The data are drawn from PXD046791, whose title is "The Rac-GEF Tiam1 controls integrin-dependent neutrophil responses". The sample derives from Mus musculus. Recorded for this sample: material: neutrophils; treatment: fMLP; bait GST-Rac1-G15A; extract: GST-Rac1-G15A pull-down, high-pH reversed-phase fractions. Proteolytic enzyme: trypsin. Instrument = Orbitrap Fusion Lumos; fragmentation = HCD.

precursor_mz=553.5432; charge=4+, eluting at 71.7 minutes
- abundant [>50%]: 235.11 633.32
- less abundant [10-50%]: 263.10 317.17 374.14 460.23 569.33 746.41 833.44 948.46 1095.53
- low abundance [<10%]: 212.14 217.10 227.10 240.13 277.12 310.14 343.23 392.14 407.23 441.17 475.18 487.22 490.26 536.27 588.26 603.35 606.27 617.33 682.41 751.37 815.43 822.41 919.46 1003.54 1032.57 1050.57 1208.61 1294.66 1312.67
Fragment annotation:
- 407.23: y3+ +M[Oxidation]LK
- 536.27: y4+ +E
- 633.32: y5+ +P
- 317.17: y5++
- 746.41: y6+ +L
- 1003.54: y8+ +SK[Acetyl]
- 263.10: b2+ +DF
- 392.14: b3+ +E
- 606.27: b5+ +TL
- 833.44: b7+ +KV
- 948.46: b8+ +D
- 1095.53: b9+ +F
- 1208.61: b10+ +L
- 343.23: y3-CH4SO+
- 569.33: y5-CH4SO+
- 682.41: y6-CH4SO+
- 374.14: b3-H2O+
- 475.18: b4-H2O+
- 588.26: b5-H2O+
- 815.43: b7-H2O+
- 235.11: a2+
- 227.10: PE internal
- 277.12: FE internal
- 487.22: LPEM[Oxidation] internal
- 490.26: KVDF internal
Peptide candidates:
1. DFETLKVDFLSK[Acetyl]LPEM[Oxidation]LK [fairly high, 90%]
Modified residues: acetylation on K12 and oxidation on M16; Error: -4.9 ppm; Explained intensity: 79%; Backbone bonds with an ion: 11 of 17; Protein match: Glutathione S-transferase class-mu 26 kDa isozyme (P08515); Position in protein: 114-131; Organism: Schistosoma japonicum; Measured neutral mass: 2210.144 Da